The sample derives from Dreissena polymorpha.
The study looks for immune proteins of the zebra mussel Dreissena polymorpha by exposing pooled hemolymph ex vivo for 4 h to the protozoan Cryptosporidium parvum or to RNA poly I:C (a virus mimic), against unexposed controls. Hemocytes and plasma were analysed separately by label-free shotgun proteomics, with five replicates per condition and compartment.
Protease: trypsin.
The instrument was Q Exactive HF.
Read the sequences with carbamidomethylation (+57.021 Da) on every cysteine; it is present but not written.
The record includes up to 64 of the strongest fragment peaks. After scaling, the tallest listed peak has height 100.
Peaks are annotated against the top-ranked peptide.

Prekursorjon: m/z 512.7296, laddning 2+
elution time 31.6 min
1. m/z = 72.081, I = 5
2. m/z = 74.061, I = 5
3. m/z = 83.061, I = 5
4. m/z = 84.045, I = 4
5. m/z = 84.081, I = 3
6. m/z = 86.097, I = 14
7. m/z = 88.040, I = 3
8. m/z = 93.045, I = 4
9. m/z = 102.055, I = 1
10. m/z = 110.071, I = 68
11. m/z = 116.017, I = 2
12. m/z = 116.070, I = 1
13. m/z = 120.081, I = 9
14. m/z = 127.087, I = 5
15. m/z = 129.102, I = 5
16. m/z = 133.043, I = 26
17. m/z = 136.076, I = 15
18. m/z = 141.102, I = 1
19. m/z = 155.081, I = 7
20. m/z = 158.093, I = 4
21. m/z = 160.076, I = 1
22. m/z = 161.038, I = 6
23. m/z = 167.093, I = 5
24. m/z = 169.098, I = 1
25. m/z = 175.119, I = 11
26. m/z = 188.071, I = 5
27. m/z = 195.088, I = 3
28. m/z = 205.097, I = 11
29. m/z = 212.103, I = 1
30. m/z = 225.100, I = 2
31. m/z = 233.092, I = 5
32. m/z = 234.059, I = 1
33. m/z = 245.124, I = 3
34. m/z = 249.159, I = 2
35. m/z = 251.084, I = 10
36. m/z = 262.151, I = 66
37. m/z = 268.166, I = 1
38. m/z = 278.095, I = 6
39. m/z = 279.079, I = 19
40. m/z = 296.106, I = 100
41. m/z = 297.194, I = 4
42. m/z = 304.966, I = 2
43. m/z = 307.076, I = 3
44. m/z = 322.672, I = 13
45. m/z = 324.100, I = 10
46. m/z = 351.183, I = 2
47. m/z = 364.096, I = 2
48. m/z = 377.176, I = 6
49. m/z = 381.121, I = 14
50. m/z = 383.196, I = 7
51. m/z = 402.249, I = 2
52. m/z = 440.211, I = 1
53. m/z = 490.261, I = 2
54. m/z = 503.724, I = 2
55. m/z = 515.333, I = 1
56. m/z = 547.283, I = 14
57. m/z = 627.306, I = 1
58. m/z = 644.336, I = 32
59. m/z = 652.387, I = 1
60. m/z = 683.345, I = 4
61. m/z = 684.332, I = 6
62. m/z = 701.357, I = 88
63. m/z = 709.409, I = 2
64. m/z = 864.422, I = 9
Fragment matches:
| m/z | ion |
|---|---|
| 175.119 | y1 |
| 262.151 | y2 |
| 377.176 | y3 |
| 490.261 | y4 |
| 547.283 | y5 |
| 644.336 | y6 |
| 322.672 | y6 2+ |
| 701.357 | y7 |
| 351.183 | y7 2+ |
| 864.422 | y8 |
| 324.100 | b2 |
| 381.121 | b3 |
| 158.093 | y1-NH3 |
| 245.124 | y2-NH3 |
| 627.306 | y6-NH3 |
| 683.345 | y7-H2O |
| 684.332 | y7-NH3 |
| 133.043 | a1 |
| 296.106 | a2 |
| 503.724 | parent-H2O 2+ |
| 127.087 | internal GP-CO |
| 155.081 | internal GP |
| 212.103 | internal GPG |
| 268.166 | internal PGL |
| 86.097 | L/I immonium |
| 88.040 | D immonium |
| 136.076 | Y immonium |
Interpretation: CYGPGLDSR 0.99
Modified residues: only the fixed ones
Formula: C42H65N13O15S
Calculated mass: 1023.4444 Da
Cleavages seen: 8 of 8
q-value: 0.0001
Protein match: Uncharacterized protein (DPMN_118122, A0A9D4JN80)
Organism: Dreissena polymorpha